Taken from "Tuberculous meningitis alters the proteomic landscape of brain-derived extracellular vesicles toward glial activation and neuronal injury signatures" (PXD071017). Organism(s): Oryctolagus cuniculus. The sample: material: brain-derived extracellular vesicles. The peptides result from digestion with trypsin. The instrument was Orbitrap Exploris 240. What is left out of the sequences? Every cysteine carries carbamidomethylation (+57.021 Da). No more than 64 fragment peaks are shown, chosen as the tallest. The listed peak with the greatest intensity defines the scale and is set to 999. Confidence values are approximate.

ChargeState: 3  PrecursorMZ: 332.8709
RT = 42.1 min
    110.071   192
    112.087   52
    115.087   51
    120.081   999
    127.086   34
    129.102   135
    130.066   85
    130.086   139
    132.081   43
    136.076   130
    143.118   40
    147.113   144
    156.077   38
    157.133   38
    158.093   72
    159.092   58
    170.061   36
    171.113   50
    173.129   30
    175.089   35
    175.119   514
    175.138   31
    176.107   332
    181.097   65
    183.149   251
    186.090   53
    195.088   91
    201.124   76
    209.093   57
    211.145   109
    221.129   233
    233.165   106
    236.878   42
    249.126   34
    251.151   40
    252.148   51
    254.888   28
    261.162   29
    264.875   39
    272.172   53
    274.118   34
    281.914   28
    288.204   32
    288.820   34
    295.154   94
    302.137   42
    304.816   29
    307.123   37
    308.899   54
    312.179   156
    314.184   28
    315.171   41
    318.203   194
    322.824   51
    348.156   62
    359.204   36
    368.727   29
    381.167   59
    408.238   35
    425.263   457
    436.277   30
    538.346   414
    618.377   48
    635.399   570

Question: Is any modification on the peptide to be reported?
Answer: No, nothing to report.

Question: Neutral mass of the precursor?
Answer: 995.591 Da, where the mass equals 3 times (m/z − 1.00728).

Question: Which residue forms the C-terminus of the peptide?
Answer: Arginine (R).

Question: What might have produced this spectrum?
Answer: IFTPLLHR
Confidence: 99%

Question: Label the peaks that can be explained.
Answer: {"y1": 175.12, "y2": 312.18, "y3": 425.26, "y4": 538.35, "y5": 635.40, "y5²⁺": 318.20, "y6²⁺": 368.73, "b2": 261.16, "y1-NH3": 158.09, "y2-NH3": 295.15, "y3-NH3": 408.24, "y5-NH3": 618.38, "a2": 233.17, "internal PL-CO": 183.15, "internal PL": 211.15, "internal FT-CO": 221.13, "internal FT": 249.13, "internal LH": 251.15, "H immonium": 110.07, "R-NH3 immonium": 112.09, "F immonium": 120.08}

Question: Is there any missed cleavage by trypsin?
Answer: The peptide contains none.

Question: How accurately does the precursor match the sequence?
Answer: Compared with the calculated m/z (332.8712), the error amounts to -0.8 ppm.

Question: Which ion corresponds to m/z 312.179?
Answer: Assignment for m/z 312.179: y2, i.e. the last 2 residues (HR), charge 1+.